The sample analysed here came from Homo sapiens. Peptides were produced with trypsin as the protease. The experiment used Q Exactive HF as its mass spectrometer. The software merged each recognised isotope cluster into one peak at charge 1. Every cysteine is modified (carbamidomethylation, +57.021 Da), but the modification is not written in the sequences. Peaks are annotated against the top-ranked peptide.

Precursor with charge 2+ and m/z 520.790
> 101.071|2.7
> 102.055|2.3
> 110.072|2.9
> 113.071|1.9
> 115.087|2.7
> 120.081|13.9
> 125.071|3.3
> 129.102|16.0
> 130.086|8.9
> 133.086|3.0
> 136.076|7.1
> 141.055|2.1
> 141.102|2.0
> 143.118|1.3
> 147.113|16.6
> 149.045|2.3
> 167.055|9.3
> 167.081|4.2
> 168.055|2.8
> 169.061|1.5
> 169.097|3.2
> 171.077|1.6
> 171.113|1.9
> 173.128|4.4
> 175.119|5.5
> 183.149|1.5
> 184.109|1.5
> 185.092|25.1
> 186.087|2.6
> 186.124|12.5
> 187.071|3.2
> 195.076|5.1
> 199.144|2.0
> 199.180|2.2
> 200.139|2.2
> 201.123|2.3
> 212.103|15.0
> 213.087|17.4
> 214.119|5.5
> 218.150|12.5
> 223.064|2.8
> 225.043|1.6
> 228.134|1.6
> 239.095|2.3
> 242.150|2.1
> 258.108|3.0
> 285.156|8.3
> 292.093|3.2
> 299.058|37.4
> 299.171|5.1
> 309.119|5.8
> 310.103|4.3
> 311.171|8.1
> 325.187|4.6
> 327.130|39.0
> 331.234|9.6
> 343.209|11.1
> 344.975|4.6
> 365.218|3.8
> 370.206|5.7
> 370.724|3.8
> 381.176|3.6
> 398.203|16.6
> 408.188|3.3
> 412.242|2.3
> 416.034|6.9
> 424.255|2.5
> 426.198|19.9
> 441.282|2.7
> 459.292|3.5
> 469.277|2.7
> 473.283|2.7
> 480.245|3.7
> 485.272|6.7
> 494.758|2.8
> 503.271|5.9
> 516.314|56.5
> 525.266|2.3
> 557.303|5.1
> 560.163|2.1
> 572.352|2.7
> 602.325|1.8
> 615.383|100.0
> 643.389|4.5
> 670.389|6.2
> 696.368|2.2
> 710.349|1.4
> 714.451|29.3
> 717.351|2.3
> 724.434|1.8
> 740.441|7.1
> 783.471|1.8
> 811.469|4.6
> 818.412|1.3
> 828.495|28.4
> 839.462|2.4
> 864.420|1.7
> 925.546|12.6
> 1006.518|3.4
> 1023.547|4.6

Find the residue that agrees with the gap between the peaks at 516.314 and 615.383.
Observed 99.069, residue mass 99.068, matched to valine (V).

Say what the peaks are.
147.113 y1 +K, 218.150 y2 +A, 331.234 y3 +L, 459.292 y4 +Q, 516.314 y5 +G, 615.383 y6 +V, 714.451 y7 +V, 828.495 y8 +N, 925.546 y9 +P, 213.087 b2 +DP, 327.130 b3 +N, 426.198 b4 +V, 525.266 b5 +V, 710.349 b7 +GQ, 129.102 y1-H2O, 130.086 y1-NH3, 200.139 y2-H2O, 201.123 y2-NH3, 441.282 y4-H2O, 811.469 y8-NH3, 195.076 b2-H2O, 309.119 b3-H2O, 310.103 b3-NH3, 408.188 b4-H2O, 185.092 a2, 398.203 a4, 184.109 int PN-CO, 186.087 int GQ, 186.124 int NV-CO, 199.144 int VV, 212.103 int PN, 214.119 int NV, 242.150 int QL, 285.156 int VGQ, 299.171 int GQL, 311.171 int PNV, 370.206 int NVVG, 101.071 immonium Q

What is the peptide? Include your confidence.
DPNVVGQLAK
Reliability: 99%

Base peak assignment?
m/z 615.383 is y6: the last 6 residues (VGQLAK), charge 1+.